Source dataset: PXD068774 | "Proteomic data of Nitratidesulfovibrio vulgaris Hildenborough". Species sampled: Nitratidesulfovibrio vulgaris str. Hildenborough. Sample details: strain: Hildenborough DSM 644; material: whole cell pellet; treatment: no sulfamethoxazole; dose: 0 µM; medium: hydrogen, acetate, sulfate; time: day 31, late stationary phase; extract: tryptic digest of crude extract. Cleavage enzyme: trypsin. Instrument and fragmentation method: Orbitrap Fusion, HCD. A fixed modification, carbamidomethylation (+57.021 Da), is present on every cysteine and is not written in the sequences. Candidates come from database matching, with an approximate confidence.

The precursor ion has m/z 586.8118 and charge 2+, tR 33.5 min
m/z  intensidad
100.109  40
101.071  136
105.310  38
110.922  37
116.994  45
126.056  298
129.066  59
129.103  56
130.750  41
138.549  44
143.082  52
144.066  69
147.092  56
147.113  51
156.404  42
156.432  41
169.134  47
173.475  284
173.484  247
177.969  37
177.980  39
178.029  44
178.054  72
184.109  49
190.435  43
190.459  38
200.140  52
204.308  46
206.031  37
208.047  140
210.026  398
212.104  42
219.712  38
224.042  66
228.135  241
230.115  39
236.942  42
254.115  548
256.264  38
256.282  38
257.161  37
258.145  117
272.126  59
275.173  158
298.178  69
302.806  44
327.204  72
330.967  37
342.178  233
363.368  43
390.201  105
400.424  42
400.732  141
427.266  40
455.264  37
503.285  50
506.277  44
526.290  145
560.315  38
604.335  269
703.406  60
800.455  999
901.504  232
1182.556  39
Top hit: [+42.0106]-TQTPVTLDQK
Confidence in the match: 99%
Modifications: acetylation on the N-terminus
Molecular formula: C50H85N13O19
Precursor mass error: +0.5 ppm
Matched intensity: 50%
Bond coverage: 9 of 9
Organism: Nitratidesulfovibrio vulgaris
Precursor neutral mass: 1171.609 Da
Peak assignments: y1+ = 147.113, y2+ = 275.173, y3+ = 390.201, y4+ = 503.285, y5+ = 604.335, y6+ = 703.406, y7+ = 800.455, y7++ = 400.732, y8+ = 901.504, b1+ = 144.066, b2+ = 272.126, y1-H2O+ = 129.103, y2-H2O+ = 257.161, y2-NH3+ = 258.145, y9-H2O++ = 506.277, b2-H2O+ = 254.115, QT-H2O internal = 212.104, QT internal = 230.115, TPV internal = 298.178, PVTLD internal = 526.290, imm(Q) = 101.071